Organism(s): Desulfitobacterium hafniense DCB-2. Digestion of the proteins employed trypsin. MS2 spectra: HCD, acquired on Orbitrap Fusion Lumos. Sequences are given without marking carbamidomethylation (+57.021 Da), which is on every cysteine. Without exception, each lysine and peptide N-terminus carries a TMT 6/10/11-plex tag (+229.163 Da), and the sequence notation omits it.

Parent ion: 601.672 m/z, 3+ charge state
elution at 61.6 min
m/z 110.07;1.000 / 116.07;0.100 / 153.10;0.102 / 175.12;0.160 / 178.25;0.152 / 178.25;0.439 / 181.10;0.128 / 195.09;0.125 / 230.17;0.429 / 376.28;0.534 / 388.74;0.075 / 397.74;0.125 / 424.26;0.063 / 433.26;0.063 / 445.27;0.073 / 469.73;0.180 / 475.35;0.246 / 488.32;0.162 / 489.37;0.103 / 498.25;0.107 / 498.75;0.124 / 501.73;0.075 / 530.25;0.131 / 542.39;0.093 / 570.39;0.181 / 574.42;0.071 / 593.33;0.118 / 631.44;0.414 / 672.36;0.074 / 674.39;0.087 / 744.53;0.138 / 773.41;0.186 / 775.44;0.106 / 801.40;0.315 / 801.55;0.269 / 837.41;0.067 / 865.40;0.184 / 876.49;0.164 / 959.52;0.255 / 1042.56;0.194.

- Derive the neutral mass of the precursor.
  1801.994 Da = 3 × (m/z − 1.00728).

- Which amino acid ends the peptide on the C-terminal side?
  Residue: lysine (K).

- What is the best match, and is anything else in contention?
  GGTM[Oxidation]SGEHGIGVVK [0.99]

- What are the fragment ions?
  y1 at 376.28; y2 at 475.35; y3 at 574.42; y4 at 631.44; y5 at 744.53; y6 at 801.55; b3 at 445.27; b7 at 865.40; b8^2+ at 501.73; b9^2+ at 530.25; b6-64 at 672.36; b7-64 at 801.40; a7 at 837.41; int. HG at 195.09; imm H at 110.07; whole tag at 230.17